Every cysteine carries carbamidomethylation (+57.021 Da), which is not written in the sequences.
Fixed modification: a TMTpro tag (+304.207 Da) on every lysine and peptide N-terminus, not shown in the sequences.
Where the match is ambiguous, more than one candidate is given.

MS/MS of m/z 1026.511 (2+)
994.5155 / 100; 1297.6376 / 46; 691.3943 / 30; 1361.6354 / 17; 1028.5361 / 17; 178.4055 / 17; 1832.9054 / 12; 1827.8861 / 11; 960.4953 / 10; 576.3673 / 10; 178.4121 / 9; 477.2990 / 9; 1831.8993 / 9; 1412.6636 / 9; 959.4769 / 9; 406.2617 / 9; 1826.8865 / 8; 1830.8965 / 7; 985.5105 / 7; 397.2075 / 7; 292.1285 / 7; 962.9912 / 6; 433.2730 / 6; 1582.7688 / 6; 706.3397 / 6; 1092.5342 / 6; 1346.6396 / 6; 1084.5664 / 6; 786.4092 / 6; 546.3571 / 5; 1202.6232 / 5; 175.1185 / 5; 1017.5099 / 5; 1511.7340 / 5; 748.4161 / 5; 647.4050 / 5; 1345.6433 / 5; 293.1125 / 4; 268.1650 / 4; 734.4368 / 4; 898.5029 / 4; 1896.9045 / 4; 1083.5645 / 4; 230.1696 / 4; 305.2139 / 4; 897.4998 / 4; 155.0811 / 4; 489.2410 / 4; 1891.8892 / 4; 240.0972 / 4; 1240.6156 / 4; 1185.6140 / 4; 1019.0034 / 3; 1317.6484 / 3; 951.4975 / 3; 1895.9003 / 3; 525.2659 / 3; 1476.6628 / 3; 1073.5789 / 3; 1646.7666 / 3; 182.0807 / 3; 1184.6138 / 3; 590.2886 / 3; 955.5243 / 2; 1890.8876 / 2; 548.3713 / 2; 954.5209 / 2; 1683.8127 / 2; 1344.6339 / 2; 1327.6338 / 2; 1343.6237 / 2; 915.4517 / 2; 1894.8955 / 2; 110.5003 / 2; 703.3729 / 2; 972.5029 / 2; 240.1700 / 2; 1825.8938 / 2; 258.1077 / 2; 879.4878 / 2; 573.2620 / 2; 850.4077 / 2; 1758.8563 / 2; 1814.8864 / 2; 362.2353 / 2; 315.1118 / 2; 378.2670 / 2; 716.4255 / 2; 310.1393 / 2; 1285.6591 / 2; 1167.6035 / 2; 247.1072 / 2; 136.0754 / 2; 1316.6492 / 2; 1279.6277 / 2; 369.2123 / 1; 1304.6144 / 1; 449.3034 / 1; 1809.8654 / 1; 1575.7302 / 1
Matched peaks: y(1) (175.1185), y(4) (489.2410), y(5) (590.2886), y(6) (703.3729), y(7) (850.4077), y(9) (1092.5342), y(11) (1304.6144), y(12) (1361.6354), y(13) (1476.6628), y(14) (1575.7302), y(15) (1646.7666), b(1) (406.2617), b(2) (477.2990), b(3) (576.3673), b(4) (691.3943), b(5) (748.4161), b(7) (960.4953), b(8) (1073.5789), b(9) (1202.6232), y(5)-17 (573.2620), y(7)-64 (786.4092), y(8)-64 (915.4517), y(9)-64 (1028.5361), y(11)-64 (1240.6156), y(12)-64 (1297.6376), y(12)-18 (1343.6237), y(13)-64 (1412.6636), y(14)-64 (1511.7340), y(15)-64 (1582.7688), b(9)-18 (1184.6138), b(10)-64 (1285.6591), a(1) (378.2670), a(2) (449.3034), a(3) (548.3713), precursor-64^2+ (994.5155), precursor-18^2+ (1017.5099), intact tag (305.2139), b(9)-18 isotope (1185.6140), y(12)-18 isotope (1344.6339)
Best candidate: TAVDGPDLEM[Oxidation]LTGQER
Reliability: 99%
Molecular formula: C79[13C]7H143N21[15N]2O32S; Explained intensity: 58%; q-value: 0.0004; Source protein: Peptidyl-prolyl cis-trans isomerase FKBP8 (FKBP8, Q14318); Protein's organism: Homo sapiens; Precursor neutral mass: 2051.007 Da

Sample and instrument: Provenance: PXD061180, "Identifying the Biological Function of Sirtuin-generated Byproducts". Organism(s): Homo sapiens. Experimental condition: strain: HCT116; material: cell lysate; extract: soluble fraction after 48-58 °C heat gradient; multiplexed treatments: water control, O-acetyl-ADP-ribose, ADP-ribose, nicotinamide, NAD, AMP (1 mM each). For digestion, trypsin was used. The spectra come from Orbitrap Fusion Lumos, and fragmentation was by HCD.